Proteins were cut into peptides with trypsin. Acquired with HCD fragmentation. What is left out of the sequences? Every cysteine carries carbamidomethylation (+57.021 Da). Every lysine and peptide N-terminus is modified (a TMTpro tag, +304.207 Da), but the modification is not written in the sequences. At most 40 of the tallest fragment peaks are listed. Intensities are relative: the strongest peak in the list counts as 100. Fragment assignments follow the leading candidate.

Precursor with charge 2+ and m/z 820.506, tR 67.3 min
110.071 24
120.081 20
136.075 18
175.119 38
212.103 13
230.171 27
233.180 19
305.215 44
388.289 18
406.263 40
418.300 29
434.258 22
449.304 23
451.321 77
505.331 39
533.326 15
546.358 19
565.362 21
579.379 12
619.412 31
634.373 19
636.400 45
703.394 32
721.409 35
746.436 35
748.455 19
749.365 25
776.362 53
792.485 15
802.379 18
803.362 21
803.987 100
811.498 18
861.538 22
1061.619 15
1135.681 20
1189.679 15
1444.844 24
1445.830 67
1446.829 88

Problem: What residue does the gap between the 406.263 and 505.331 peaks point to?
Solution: The interval measures 99.068 and matches valine (V), residue mass 99.068.

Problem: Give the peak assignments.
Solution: 451.321 is y1, 565.362 is y2, 811.498 is y4, 1135.681 is y7, 406.263 is b1, 505.331 is b2, 120.081 is immonium F, 305.215 is cleaved tag

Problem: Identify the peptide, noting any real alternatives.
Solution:
- TVPNIFVNK [firm]

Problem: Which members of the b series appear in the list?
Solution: b1 and b2.

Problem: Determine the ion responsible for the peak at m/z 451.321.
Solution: The ion y1 gives the peak at m/z 451.321; it corresponds to the last residue (K), charge 1+.

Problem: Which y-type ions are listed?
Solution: y1, y2, y4 and y7.